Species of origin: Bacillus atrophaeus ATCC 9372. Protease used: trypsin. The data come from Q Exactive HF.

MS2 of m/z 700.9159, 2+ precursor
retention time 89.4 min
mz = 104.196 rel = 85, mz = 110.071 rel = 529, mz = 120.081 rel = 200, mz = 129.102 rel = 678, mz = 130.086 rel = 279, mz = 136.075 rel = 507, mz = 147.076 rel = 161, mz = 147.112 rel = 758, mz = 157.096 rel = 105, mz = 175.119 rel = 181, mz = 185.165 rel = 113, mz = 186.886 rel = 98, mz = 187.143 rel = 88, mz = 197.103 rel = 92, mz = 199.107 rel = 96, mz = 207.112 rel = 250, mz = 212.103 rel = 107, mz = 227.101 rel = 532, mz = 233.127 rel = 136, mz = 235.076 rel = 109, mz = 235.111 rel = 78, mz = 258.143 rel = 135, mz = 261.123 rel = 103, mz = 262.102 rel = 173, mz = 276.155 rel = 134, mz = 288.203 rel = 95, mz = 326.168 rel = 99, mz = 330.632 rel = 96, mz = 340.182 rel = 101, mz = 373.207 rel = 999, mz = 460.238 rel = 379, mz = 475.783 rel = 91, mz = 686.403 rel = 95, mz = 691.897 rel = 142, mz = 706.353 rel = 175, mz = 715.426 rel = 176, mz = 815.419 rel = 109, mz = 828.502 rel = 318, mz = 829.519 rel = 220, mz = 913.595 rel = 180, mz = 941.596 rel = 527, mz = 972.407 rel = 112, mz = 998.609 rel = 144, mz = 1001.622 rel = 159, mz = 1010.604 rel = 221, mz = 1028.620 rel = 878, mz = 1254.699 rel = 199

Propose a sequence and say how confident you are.
- GRLQFLILSPEK - very strong, 99%

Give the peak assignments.
120.081 is imm(F), 129.102 is y1-H2O, 130.086 is y1-NH3, 147.112 is y1, 197.103 is b2-NH3, 199.107 is internal-PE-CO, 227.101 is internal-PE, 258.143 is y2-H2O, 276.155 is y2, 373.207 is y3, 460.238 is y4, 686.403 is y6, 715.426 is b6, 828.502 is b7, 913.595 is a8, 941.596 is b8, 1010.604 is b9-H2O, 1028.620 is b9, 1254.699 is b11

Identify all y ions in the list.
y1, y2, y3, y4 and y6.

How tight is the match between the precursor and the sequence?
Theoretical m/z = 700.9166, thus error = -1.1 ppm.